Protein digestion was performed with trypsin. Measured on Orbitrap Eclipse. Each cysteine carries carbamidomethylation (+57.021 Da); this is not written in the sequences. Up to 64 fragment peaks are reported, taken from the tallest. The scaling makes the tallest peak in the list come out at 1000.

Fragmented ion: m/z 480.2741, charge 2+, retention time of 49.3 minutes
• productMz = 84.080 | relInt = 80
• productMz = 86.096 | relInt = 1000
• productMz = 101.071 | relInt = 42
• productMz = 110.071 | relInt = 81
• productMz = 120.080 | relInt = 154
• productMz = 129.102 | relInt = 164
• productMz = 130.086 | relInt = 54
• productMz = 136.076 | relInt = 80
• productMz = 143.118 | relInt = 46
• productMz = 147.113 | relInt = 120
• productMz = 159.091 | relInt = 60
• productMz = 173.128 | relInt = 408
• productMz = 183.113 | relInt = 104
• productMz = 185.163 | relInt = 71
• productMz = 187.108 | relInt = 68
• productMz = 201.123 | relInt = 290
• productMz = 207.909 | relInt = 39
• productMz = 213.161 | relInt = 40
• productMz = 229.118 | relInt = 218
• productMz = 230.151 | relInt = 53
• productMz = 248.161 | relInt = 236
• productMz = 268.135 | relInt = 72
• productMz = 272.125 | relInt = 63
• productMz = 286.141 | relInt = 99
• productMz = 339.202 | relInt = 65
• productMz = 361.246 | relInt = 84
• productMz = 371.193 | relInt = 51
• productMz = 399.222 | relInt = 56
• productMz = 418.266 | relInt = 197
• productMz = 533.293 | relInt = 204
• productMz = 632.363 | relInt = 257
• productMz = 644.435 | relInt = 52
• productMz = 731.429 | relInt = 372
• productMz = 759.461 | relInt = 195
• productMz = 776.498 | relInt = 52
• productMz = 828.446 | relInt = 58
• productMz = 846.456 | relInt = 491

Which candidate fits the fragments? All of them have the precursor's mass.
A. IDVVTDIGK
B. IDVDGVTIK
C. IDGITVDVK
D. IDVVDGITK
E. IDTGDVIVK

Final answer: D, IDVVDGITK. b and y ion matches: 6 for A, 6 for B, 6 for C, 9 for D and 4 for E.

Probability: 99%
Peak labels: K-17 immonium at 84.080, L/I immonium at 86.096, y1-18 at 129.102, y1-17 at 130.086, y1 at 147.113, a2 at 201.123, b2 at 229.118, y2-18 at 230.151, y2 at 248.161, internal-VDG at 272.125, internal-DGI at 286.141, y3 at 361.246, internal-VVDG at 371.193, y4 at 418.266, y5 at 533.293, y6 at 632.363, y7 at 731.429, y8-18 at 828.446, y8 at 846.456